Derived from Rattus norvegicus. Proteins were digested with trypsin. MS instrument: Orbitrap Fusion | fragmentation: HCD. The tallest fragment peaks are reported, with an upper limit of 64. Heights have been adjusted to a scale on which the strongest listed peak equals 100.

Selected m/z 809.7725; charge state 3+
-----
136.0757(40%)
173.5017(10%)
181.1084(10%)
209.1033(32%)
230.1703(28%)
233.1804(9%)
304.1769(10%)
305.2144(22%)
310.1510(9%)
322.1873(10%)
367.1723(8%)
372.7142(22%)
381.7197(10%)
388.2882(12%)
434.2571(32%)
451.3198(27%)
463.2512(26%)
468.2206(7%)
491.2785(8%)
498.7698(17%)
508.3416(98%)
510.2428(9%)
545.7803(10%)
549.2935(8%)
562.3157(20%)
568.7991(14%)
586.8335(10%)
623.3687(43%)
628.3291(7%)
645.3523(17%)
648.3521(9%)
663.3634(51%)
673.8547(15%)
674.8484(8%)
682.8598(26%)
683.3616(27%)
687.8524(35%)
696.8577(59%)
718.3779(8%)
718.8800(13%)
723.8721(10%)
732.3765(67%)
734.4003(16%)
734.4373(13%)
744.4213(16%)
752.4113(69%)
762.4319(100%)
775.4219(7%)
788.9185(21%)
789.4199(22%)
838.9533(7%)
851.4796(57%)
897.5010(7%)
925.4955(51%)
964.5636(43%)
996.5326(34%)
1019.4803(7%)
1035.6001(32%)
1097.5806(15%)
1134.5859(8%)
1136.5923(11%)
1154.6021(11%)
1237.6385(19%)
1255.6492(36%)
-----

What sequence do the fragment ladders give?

A precursor at m/z 809.7725 with charge 3+ means a neutral mass of 2426.296 Da.

y ladder from the C-terminus, baseline water + proton = 19.018:
y1 451.3198: +432.3020 = K(+304.21)
y2 508.3416: +57.0218 = G
y3 623.3687: +115.0271 = D
y4 752.4113: +129.0426 = E
y5 851.4796: +99.0683 = V
y6 964.5636: +113.0840 = L/I
y7 1035.6001: +71.0365 = A
Subtracting the last y ion from MH+: 1391.70 = residues left unassigned

b series from the N-terminal end, starting value H+ (1.007):
b1 434.2571: +433.2498 = E with the terminal +304.21
b2 491.2785: +57.0214 = G
b3 562.3157: +71.0372 = A
b4 663.3634: +101.0477 = T
b5 762.4319: +99.0685 = V
b6 925.4955: +163.0636 = Y
b7 996.5326: +71.0371 = A
b8 1097.5806: +101.0480 = T
b9 1154.6021: +57.0215 = G
b10 1255.6492: +101.0471 = T

Between the cleavages of b 1255.6492 and y 1035.6001, by the precursor mass: 137.06 = H

The matched peptide is [TMTpro]-EGATVYATGTHALVEDGK[TMTpro], calculated mass 2426.294 Da. Note that the steps do not separate L from I.

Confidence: almost certain
What each peak is: {"Y immonium": 136.0757, "HA-CO internal": 181.1084, "HA internal": 209.1033, "tag ion": 305.2144, "THA internal": 310.1510, "HAL internal": 322.1873, "GTHA internal": 367.1723, "b1": 434.2571, "y1": 451.3198, "b2": 491.2785, "y2": 508.3416, "b3": 562.3157, "y8^2": 586.8335, "y3": 623.3687, "b4-H2O": 645.3523, "b4": 663.3634, "b11-H2O^2": 687.8524, "b11^2": 696.8577, "b12^2": 732.3765, "y4-H2O": 734.4003, "a5": 734.4373, "b5-H2O": 744.4213, "y4": 752.4113, "b5": 762.4319, "b13^2": 788.9185, "b13^2 M+1": 789.4199, "y5": 851.4796, "a6": 897.5010, "b6": 925.4955, "y6": 964.5636, "b7": 996.5326, "y7": 1035.6001, "b8": 1097.5806, "b9-H2O": 1136.5923, "b9": 1154.6021, "b10-H2O": 1237.6385, "b10": 1255.6492}